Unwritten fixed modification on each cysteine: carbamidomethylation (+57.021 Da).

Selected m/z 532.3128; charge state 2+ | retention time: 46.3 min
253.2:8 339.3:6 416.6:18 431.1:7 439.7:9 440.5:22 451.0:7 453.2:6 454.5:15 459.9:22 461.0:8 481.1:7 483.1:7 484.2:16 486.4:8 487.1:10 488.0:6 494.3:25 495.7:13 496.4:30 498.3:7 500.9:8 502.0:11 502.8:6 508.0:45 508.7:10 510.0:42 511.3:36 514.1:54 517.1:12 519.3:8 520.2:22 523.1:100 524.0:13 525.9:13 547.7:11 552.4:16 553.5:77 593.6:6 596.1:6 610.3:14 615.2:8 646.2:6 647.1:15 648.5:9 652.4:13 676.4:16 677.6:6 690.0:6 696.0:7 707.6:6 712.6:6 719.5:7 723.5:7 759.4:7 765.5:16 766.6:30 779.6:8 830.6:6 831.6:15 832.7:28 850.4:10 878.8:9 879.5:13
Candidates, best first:
1. ALLNVVDSAR[+6.0201], 99%
Mods: a heavy SILAC label on R10
Molecular formula: C39[13C]6H80N14O15
Calculated mass: 1062.6129 Da
Error: -1.7 ppm
Source protein: 5'-3' exonuclease PLD3 (Pld3, O35405)
Organism: Mus musculus
Residues whose order the peaks leave open: A1-L2, S8-R10
Interpreted peaks:
253.2 8 ?
339.3 6 y3
416.6 18 ?
431.1 7 ?
439.7 9 ?
440.5 22 y8++
451.0 7 ?
453.2 6 ?
454.5 15 y4
459.9 22 ?
461.0 8 ?
481.1 7 ?
483.1 7 ?
484.2 16 ?
486.4 8 ?
487.1 10 ?
488.0 6 ?
494.3 25 b5-NH3
495.7 13 ?
496.4 30 ?
498.3 7 ?
500.9 8 ?
502.0 11 ?
502.8 6 ?
508.0 45 ?
508.7 10 ?
510.0 42 ?
511.3 36 b5
514.1 54 ?
517.1 12 ?
519.3 8 ?
520.2 22 ?
523.1 100 p-H2O++
524.0 13 ?
525.9 13 ?
547.7 11 ?
552.4 16 ?
553.5 77 y5
593.6 6 b6-NH3
596.1 6 ?
610.3 14 b6
615.2 8 ?
646.2 6 ?
647.1 15 ?
648.5 9 ?
652.4 13 y6
676.4 16 ?
677.6 6 ?
690.0 6 ?
696.0 7 ?
707.6 6 ?
712.6 6 ?
719.5 7 ?
723.5 7 ?
759.4 7 ?
765.5 16 ?
766.6 30 y7
779.6 8 ?
830.6 6 ?
831.6 15 ?
832.7 28 ?
850.4 10 ?
878.8 9 ?
879.5 13 y8

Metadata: The sample was prepared from Mus musculus. Sample details: strain: TtT/GF; material: cultured cells; silac mix: vehicle (light) and SB431542 TGFβ receptor I inhibitor (heavy); fraction: fraction 21. The digesting enzyme was trypsin. Recorded on LTQ Orbitrap. Fragment masses are of low resolution, good to about 0.5 m/z.